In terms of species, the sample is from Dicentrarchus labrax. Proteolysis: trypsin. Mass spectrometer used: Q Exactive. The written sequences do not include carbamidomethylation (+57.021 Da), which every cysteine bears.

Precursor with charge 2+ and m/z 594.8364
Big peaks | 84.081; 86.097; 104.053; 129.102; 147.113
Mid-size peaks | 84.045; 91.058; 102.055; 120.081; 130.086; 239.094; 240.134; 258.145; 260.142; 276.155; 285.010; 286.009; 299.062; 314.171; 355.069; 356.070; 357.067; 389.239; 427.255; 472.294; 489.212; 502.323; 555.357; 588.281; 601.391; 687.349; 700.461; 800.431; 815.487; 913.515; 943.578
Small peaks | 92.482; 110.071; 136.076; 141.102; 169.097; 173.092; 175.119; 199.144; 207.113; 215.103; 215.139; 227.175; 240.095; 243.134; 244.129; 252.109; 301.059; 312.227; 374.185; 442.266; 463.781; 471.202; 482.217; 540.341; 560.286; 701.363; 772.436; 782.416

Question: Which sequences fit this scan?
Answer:
1. GGMKDVVLLEK, 99%

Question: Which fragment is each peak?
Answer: 147.113 = y1, 276.155 = y2, 389.239 = y3, 502.323 = y4, 601.391 = y5, 700.461 = y6, 815.487 = y7, 943.578 = y8, 472.294 = y8^2, 374.185 = b4, 489.212 = b5, 588.281 = b6, 687.349 = b7, 800.431 = b8, 913.515 = b9, 129.102 = y1-18, 130.086 = y1-17, 258.145 = y2-18, 463.781 = y8-17^2, 471.202 = b5-18, 782.416 = b8-18, 560.286 = a6, 772.436 = a8, 199.144 = int VV, 215.103 = int DV, 215.139 = int LE-28, 227.175 = int LL, 243.134 = int LE, 244.129 = int KD, 260.142 = int MK, 312.227 = int VVL, 314.171 = int DVV, 427.255 = int DVVL, 442.266 = int KDVV, 84.045 = imm. E-18, 84.081 = imm. K-17, 86.097 = imm. L/I, 102.055 = imm. E, 104.053 = imm. M

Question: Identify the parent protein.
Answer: Dimethylglycine dehydrogenase, mitochondrial (dmgdh, A0A8C4DC00), residues 76 to 86.